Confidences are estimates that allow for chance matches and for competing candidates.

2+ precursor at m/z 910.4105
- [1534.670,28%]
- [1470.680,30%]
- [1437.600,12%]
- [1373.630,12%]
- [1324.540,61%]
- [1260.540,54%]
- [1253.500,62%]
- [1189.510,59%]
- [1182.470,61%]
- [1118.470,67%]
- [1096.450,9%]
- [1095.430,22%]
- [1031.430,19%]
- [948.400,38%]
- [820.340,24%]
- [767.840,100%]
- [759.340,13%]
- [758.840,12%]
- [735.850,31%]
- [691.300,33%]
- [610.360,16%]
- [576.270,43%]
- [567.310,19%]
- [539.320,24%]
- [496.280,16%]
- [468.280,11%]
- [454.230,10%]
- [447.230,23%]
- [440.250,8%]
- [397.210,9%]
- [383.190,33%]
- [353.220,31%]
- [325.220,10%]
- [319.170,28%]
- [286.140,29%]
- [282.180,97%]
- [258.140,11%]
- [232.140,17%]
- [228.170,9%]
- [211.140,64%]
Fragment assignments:
232.14,y2
319.17,y3
447.23,y4
576.27,y5
691.30,y6
820.34,y7
948.40,y8
1095.43,y9
1182.47,y10
1253.50,y11
1324.54,y12
1534.67,y14
767.84,y14++
286.14,b3
383.19,b4
496.28,b5
567.31,b6
1031.43,y9-CH4SO
1118.47,y10-CH4SO
1189.51,y11-CH4SO
1260.54,y12-CH4SO
1373.63,y13-CH4SO
1470.68,y14-CH4SO
758.84,y14-H2O++
258.14,a3
468.28,a5
539.32,a6
282.18,int PLA
440.25,int PLAAS
759.34,y14-H2O++ 13C
Candidate: DGLPLAASM[+15.9949]QEDEQSGR (99%)
Precursor mass error: +0.6 ppm
Intensity explained: 84%
Protein: Vesicle-trafficking protein SEC22b (Sec22b, Q4KM74)
Termini: one end was not made by the enzyme
Residues whose order the peaks leave open: D1-L3, G16-R17

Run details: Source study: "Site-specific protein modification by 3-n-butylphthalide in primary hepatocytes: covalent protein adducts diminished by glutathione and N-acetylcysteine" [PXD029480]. This one is from Rattus norvegicus. The study compares the hepatotoxicity of 3-n-butylphthalide and its major metabolites in primary human and rat hepatocytes, and maps covalent protein adducts formed by the reactive metabolite 3-OH-NBP. It also tests whether glutathione or N-acetylcysteine reduces these adducts. The single deposited run appears to be a control sample from rat hepatocytes. Cleaved with trypsin. Acquisition was done on Q Exactive HF-X.